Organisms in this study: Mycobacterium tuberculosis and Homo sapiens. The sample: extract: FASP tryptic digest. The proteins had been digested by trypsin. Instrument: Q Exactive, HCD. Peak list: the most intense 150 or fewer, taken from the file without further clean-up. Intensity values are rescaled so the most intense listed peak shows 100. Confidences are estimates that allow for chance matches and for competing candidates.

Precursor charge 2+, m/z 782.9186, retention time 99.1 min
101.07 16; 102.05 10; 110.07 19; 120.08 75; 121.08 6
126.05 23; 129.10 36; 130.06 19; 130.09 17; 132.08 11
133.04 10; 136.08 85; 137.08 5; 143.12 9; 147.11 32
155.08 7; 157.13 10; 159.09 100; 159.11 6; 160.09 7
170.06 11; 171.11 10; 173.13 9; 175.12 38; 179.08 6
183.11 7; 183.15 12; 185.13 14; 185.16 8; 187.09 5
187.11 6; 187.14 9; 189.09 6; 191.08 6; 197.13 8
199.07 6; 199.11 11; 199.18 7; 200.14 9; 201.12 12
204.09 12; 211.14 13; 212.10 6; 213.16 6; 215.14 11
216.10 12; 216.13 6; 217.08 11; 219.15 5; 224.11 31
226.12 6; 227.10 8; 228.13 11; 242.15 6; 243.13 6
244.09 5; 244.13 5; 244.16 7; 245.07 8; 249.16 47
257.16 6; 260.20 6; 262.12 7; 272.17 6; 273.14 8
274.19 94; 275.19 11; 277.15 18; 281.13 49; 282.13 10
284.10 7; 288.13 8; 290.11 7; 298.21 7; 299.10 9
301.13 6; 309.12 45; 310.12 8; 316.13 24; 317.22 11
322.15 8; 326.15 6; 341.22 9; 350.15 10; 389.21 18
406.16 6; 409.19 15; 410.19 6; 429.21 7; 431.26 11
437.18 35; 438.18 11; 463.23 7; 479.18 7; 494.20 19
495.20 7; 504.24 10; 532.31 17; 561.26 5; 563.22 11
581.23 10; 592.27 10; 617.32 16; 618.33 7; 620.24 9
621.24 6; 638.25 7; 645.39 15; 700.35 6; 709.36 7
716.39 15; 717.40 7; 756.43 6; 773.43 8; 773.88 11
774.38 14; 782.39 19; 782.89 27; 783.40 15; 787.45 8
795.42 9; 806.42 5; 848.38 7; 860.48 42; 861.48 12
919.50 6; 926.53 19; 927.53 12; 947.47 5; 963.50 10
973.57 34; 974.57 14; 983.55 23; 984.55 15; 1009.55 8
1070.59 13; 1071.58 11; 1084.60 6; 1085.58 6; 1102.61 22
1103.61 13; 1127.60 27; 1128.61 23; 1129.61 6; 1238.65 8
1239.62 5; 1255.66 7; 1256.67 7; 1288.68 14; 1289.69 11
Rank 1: LYWELSQLTNGIK
Probability correct: 99%
Calculated monoisotopic mass: 1563.8297 Da; Intensity explained: 31%; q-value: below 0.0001; Species: Homo sapiens
Labelled peaks: 159.09 imm. W, 136.08 imm. Y, 249.16 a2, 860.48 y8, 129.10 y1-H2O, 973.57 y9, 147.11 y1, 1102.61 y10, 277.15 b2, 130.09 y1-NH3, 532.31 y5, 101.07 imm. Q, 645.39 y6, 1288.68 y11, 974.57 y9 M+1, 774.38 b6-H2O, 1103.61 y10 M+1, 861.48 y8 M+1, 431.26 y4, 317.22 y3, 1289.69 y11 M+1, 102.05 imm. E, 592.27 b4, 463.23 b3, 160.09 imm. W M+1, 429.21 internal-WEL, 756.43 y7-NH3, 260.20 y2, 1084.60 y10-H2O, 1085.58 y10-NH3, 137.08 imm. Y M+1